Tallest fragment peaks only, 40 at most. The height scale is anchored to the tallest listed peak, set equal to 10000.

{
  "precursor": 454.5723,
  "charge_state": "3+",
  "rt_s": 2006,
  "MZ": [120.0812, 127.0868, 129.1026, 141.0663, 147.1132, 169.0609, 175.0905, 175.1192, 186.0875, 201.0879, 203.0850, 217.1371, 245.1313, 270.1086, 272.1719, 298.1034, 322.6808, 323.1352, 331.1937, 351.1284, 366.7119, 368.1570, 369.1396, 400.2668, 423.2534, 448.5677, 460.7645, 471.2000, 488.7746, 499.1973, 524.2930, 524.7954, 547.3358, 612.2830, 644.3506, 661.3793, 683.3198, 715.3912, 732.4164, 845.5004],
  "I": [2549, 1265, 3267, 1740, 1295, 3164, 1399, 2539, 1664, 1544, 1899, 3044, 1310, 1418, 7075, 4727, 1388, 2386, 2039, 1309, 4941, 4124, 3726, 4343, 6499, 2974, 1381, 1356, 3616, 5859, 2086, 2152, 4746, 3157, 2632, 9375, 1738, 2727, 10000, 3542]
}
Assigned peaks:
175.12,y1 +R
272.17,y2 +P
400.27,y3 +K
547.34,y4 +F
661.38,y5 +N
331.19,y5++
732.42,y6 +A
366.71,y6++
845.50,y7 +L
423.25,y7++
488.77,y8++ +M
524.29,y9++ +A
186.09,b2 +QG
644.35,y5-NH3
322.68,y5-NH3++
715.39,y6-NH3
169.06,b2-NH3
298.10,b3-NH3
368.16,b4-H2O
369.14,b4-NH3
499.20,b5-H2O
612.28,b6-H2O
683.32,b7-H2O
448.57,p-H2O+++
175.09,internal-AM-CO
201.09,internal-EA
203.09,internal-AM
217.14,internal-ML-CO
245.13,internal-ML
120.08,imm(F)
524.80,y9++ M+1
Top hit: QGEAMLANFKPR, probability 99%
Elemental formula: C59H96N18O17S | Monoisotopic mass: 1360.6922 Da | Error: +2.1 ppm | Intensity explained: 88% | Protein: Gigaxonin (GAN, Q9H2C0) | Taxon: Homo sapiens | Observed mass: 1360.695 Da | Stretches of unproven order: Q1-G2

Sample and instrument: Sampled organism(s): Homo sapiens. Fragment ions were generated by HCD.